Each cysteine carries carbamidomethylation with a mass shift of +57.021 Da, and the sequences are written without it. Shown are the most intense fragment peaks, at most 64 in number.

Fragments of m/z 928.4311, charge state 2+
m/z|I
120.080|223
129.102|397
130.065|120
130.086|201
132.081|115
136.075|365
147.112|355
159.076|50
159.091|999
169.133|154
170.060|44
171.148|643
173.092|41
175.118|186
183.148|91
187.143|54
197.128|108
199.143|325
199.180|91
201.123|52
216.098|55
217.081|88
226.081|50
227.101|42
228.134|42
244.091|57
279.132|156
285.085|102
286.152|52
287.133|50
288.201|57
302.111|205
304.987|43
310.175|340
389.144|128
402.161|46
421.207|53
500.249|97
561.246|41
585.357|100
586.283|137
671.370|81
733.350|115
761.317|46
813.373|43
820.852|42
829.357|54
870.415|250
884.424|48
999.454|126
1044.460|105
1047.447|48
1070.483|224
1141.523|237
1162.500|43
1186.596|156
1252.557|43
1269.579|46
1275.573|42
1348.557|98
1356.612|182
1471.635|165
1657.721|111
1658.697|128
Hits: {"VVWDSQAAEHFFEYK": "99%"}
Modified residues: none | Monoisotopic mass: 1854.8577 Da | Precursor mass error: -5.4 ppm | Bond coverage: 12 of 14 | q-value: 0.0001 | Protein match: Chitinase domain-containing protein 1 (Chid1, Q922Q9) | Location: 332-346 | Protein's organism: Mus musculus
Fragment assignments: 159.091 (immonium W) | 171.148 (a2) | 129.102 (y1-H2O) | 136.075 (immonium Y) | 147.112 (y1) | 310.175 (y2) | 199.143 (b2) | 870.415 (y6) | 1141.523 (y9) | 1070.483 (y8) | 120.080 (immonium F) | 302.111 (internal-WD) | 130.086 (y1-NH3) | 1356.612 (y11) | 1471.635 (y12) | 586.283 (y4) | 389.144 (internal-WDS) | 999.454 (y7) | 733.350 (y5) | 1657.721 (y13) | 500.249 (b4) | 216.098 (internal-SQ) | 829.357 (y13++) | 421.207 (y3-H2O) | 286.152 (internal-VW) | 287.133 (internal-SQA) | 402.161 (internal-DSQA) | 1269.579 (y10) | 1252.557 (b11-H2O) | 820.852 (y13-NH3++) | 561.246 (internal-EHFF)

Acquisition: The sample was taken from Mus musculus. Conditions of this sample: material: male germ cells; fraction: fraction 2. The peptides come from proteins digested with trypsin. Acquisition: HCD on Q Exactive HF.